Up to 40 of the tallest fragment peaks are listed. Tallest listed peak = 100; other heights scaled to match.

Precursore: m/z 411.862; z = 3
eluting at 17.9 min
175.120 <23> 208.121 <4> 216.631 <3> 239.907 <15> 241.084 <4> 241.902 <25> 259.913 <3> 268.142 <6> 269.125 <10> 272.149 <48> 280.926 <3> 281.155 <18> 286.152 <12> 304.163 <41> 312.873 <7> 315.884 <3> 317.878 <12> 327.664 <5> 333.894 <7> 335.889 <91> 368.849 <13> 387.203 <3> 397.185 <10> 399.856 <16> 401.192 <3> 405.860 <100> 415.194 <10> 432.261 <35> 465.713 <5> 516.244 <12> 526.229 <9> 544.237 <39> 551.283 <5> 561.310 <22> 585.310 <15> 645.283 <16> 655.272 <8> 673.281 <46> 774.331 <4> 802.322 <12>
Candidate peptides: {"EREEEEKER": "high, 90%"}
Molecular formula: C48H80N16O22
Intensity explained: 68%
Backbone bonds with an ion: 8 of 8
Order taken from the database: none
Fragment assignments: 175.120 y1, 304.163 y2, 432.261 y3, 216.631 y3^2, 281.155 y4^2, 368.849 y8^3, 286.152 b2, 415.194 b3, 544.237 b4, 673.281 b5, 802.322 b6, 465.713 b7^2, 208.121 y3-NH3^2, 272.149 y4-H2O^2, 401.192 y6-H2O^2, 268.142 b2-H2O, 269.125 b2-NH3, 397.185 b3-H2O, 526.229 b4-H2O, 655.272 b5-H2O, 387.203 a3, 516.244 a4, 645.283 a5, 774.331 a6, 405.860 p-H2O^3

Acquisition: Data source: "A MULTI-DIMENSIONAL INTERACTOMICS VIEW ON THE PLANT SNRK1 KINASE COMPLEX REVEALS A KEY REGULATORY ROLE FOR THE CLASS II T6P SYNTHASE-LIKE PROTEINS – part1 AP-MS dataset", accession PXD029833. Sample: Arabidopsis thaliana. The digestion used trypsin.